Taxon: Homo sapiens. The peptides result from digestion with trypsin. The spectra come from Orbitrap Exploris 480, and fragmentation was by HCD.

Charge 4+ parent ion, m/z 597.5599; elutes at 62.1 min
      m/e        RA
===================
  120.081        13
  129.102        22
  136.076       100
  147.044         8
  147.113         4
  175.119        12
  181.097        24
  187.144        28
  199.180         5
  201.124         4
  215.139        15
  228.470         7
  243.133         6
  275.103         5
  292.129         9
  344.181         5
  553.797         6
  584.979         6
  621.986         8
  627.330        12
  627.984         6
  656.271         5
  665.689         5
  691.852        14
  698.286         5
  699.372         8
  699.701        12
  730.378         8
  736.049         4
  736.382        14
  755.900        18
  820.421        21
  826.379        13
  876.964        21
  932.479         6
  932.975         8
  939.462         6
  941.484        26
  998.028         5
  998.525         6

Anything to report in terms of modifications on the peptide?
No, none.

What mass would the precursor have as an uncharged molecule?
The value is 2386.210 Da, the product of (m/z − 1.00728) and 4.

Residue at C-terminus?
Arginine (R).

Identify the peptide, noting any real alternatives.
YQTLELEKEFHFNRYLTR
Probability correct: 0.99

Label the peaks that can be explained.
136.076 Y immonium | 187.144 int. TL-CO | 941.484 y14++ | 876.964 y13++ | 820.421 y12++ | 755.900 y11++ | 215.139 int. TL | 691.852 y10++ | 120.081 F immonium | 175.119 y1 | 699.701 y16+++ M+1 | 627.330 y9++ | 292.129 b2 | 730.378 b6-H2O | 699.372 y16+++ | 932.975 y14-NH3++ | 998.525 y15++ M+1 | 932.479 y14-H2O++ | 553.797 y8++ | 243.133 int. LE | 584.979 y13+++ | 275.103 b2-NH3 | 344.181 int. TLE | 665.689 y15+++ | 998.028 y15++